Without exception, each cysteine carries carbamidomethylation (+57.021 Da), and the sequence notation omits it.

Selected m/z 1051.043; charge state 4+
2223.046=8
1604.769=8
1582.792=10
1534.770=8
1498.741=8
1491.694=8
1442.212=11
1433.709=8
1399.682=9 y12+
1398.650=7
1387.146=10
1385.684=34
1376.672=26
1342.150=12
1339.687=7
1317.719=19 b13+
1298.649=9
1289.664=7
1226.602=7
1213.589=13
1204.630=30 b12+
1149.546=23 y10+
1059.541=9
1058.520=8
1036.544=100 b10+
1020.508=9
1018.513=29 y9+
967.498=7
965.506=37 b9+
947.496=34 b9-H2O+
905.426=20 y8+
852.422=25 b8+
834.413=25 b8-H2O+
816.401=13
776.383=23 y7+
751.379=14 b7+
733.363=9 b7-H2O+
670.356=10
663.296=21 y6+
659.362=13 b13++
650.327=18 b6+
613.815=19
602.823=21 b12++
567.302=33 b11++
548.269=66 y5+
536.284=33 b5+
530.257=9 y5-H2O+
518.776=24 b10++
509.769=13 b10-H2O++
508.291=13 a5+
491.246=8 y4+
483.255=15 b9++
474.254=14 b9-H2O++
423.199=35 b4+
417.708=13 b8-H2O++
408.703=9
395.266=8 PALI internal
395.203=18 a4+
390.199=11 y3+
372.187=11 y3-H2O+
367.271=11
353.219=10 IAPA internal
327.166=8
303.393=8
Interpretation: AVDHINTTIAPALISSGLSVVEQEKLDHLMLELDGTENK
Certainty: medium
Lower-ranked matches: -
Precursor neutral mass: 4200.143 Da

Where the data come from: The sample comes from Felis catus. Sample details: material: brain tissue; health: healthy. Proteolysis was carried out with trypsin. The fragmentation method was HCD, and the measurements were made on Q Exactive HF.